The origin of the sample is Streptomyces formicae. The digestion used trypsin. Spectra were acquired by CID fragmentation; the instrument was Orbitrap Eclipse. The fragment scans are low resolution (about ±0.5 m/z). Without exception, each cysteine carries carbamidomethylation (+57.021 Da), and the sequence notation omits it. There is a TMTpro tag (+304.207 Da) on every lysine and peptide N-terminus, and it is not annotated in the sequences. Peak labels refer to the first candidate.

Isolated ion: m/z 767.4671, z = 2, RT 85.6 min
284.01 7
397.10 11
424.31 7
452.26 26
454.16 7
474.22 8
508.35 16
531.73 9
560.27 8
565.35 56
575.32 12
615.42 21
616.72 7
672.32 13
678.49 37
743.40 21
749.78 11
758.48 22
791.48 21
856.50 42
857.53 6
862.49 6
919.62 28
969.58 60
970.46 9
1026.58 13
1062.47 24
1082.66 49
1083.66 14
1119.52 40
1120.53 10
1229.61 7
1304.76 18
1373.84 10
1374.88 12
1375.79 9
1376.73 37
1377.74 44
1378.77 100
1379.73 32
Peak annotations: [(424.31, "a1"), (452.26, "b1"), (508.35, "y2"), (565.35, "y3"), (615.42, "b2"), (672.32, "b3"), (678.49, "y4"), (743.40, "b4"), (758.48, "prec-H2O²⁺"), (791.48, "y5"), (856.50, "b5"), (857.53, "b5 13C"), (862.49, "y6"), (919.62, "y7"), (969.58, "b6"), (970.46, "b6 13C"), (1026.58, "b7"), (1082.66, "y8"), (1083.66, "b8")]
Call: FYGALLGGK
ID confidence: 0.99
Modified residues: only the fixed ones
Molecular formula: C61[13C]14H118N12[15N]4O17
Theoretical neutral mass: 1532.9212 Da
Matched intensity: 52%
Bond coverage: 8 of 8
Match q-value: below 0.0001
Protein: D-alanyl-D-alanine carboxypeptidase (KY5_7901, A0A291QMI9)
Protein's organism: Streptomyces formicae
Neutral mass: 1532.920 Da
Stretches of unproven order: none